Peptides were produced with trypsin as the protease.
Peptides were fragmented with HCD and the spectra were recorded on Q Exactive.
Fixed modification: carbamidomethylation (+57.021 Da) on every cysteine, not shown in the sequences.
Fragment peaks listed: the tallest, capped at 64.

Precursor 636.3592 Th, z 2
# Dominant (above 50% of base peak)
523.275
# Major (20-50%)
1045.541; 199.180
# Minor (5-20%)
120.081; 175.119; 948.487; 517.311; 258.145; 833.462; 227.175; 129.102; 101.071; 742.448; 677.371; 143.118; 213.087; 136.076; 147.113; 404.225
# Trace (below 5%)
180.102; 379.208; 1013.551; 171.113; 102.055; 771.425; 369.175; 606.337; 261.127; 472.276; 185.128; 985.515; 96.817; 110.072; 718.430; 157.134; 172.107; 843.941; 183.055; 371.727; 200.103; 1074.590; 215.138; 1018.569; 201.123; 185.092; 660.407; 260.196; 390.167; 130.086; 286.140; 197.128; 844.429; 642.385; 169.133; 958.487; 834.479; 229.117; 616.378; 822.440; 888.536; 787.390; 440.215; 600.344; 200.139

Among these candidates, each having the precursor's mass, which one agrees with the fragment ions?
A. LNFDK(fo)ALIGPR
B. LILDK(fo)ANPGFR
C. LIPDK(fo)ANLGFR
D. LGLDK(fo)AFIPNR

Answer: C, LIPDK(fo)ANLGFR.

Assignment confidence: very likely, 90%
Labelled peaks:
120.081: F immonium
143.118: internal-LG-CO
171.113: internal-LG
175.119: y1
185.092: internal-PD-CO
199.180: a2
213.087: internal-PD
227.175: b2
369.175: internal-PDK(fo)
379.208: y3
440.215: internal-PDK(fo)A
523.275: y9^2
606.337: y5
677.371: y6
833.462: y7
948.487: y8
1045.541: y9